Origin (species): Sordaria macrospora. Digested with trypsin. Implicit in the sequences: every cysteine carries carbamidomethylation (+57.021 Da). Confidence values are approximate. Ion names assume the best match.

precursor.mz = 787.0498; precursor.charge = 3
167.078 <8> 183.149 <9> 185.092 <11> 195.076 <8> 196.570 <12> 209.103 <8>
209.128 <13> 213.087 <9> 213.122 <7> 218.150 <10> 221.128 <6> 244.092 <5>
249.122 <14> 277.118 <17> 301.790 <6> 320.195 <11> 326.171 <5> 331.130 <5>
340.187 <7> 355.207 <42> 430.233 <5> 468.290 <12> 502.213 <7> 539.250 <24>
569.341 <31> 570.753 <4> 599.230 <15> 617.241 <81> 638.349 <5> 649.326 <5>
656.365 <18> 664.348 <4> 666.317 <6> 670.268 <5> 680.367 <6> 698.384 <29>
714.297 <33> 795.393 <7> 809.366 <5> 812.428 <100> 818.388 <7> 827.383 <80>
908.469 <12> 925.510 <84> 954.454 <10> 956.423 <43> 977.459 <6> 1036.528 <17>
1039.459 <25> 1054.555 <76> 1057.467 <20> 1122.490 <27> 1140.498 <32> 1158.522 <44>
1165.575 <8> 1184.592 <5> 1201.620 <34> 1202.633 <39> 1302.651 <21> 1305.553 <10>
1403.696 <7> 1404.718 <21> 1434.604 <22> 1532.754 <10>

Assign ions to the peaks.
[(185.092, "internal DP-CO"), (209.103, "internal HA"), (213.087, "internal DP"), (218.150, "y2"), (221.128, "internal TF-CO"), (244.092, "internal NE"), (249.122, "internal TF"), (277.118, "internal FE"), (326.171, "internal DPI"), (340.187, "internal PIE"), (355.207, "y3"), (468.290, "y4"), (502.213, "b4"), (569.341, "y5"), (570.753, "b10-H2O^2"), (599.230, "b5-H2O"), (617.241, "b5"), (680.367, "y6-H2O"), (698.384, "y6"), (714.297, "b6"), (795.393, "y7-NH3"), (809.366, "b7-H2O"), (812.428, "y7"), (827.383, "b7"), (908.469, "y8-NH3"), (925.510, "y8"), (956.423, "b8"), (1036.528, "y9-H2O"), (1039.459, "b9-H2O"), (1054.555, "y9"), (1057.467, "b9"), (1140.498, "b10-H2O"), (1158.522, "b10"), (1184.592, "y10-NH3"), (1201.620, "y10"), (1202.633, "y10 M+1"), (1302.651, "y11"), (1403.696, "y12"), (1434.604, "b12"), (1532.754, "y13")]

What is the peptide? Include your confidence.
KDEEDPIETTFELNETLHAK
Confidence in the match: confident
Runners-up: none close

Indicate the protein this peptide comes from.
Prefoldin subunit 3 (SMACR_03704, A0A8S9A2M7), residues 94 to 113.

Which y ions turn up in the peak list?
y2, y3, y4, y5, y6, y7, y8, y9, y10, y11, y12 and y13.

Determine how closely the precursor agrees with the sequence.
Against the calculated m/z of 787.0482, the error is +2.1 ppm.